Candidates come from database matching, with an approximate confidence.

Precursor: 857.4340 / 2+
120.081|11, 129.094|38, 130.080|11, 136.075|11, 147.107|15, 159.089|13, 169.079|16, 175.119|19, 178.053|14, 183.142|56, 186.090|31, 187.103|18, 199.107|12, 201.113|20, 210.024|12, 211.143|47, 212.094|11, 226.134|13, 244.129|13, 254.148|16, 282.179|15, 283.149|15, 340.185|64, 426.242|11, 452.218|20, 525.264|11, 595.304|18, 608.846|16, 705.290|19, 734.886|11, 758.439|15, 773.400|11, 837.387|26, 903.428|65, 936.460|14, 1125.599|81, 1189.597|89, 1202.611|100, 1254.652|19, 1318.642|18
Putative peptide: GQPLEPK[Formyl]VYTM[Oxidation]GPPR (probable)
Mods: formylation on K7 and oxidation on M11; Elemental formula: C76H120N20O23S; Monoisotopic mass: 1712.8556 Da; Precursor error: -1.3 ppm; Cleavages seen: 7 of 14; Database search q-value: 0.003; Neutral mass: 1712.853 Da; Order not fixed by the main ion series: G1-Q2, P3-L4, P6-K7, Y9-M11, G12-P14
Peaks accounted for: y(1) 175.12, y(4) 426.24, y(7) 837.39, y(8) 936.46, y(10) 1189.60, y(10) 2+ 595.30, y(11) 1318.64, b(2) 186.09, b(5) 525.26, y(10)-CH4SO 1125.60, y(11)-CH4SO 1254.65, PLE internal 340.19, immonium Y 136.08

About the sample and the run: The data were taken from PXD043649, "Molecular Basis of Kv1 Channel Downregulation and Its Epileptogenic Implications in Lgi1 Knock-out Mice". Species of origin: Mus musculus. Conditions of this sample: extract: anti-Kv1.2 immunoprecipitate (CHAPS-solubilised). Proteins were proteolysed with trypsin. Spectra were acquired on Q Exactive.